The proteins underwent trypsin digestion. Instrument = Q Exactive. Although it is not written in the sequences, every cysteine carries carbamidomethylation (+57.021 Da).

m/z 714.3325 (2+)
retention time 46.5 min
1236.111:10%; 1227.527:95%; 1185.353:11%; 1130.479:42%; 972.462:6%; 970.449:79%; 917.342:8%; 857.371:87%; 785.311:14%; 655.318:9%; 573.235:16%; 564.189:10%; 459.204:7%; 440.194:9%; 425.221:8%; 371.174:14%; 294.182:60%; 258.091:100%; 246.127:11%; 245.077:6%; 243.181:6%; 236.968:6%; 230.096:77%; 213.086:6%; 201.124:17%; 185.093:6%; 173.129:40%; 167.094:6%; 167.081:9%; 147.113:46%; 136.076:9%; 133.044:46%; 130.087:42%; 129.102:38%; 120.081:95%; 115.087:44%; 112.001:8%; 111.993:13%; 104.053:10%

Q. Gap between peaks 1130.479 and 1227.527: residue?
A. Measured gap 97.048 versus residue mass 97.053: a match to proline (P).

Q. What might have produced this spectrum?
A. LSPCLSDETMFK
Confidence: 99%

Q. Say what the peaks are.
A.
- Imm-M, 104.053
- Imm-F, 120.081
- y1-H2O, 129.102
- y1-NH3, 130.087
- Imm-C(cam), 133.044
- y1, 147.113
- int. SP-H2O, 167.081
- a2, 173.129
- int. SP, 185.093
- b2, 201.124
- int. PC-CO, 230.096
- int. DE, 245.077
- int. PC, 258.091
- y2, 294.182
- int. PCL, 371.174
- y3, 425.221
- b4-H2O, 440.194
- int. PCLSD, 573.235
- y5, 655.318
- y7, 857.371
- y8, 970.449
- y9, 1130.479
- y10, 1227.527

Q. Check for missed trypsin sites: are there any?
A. None.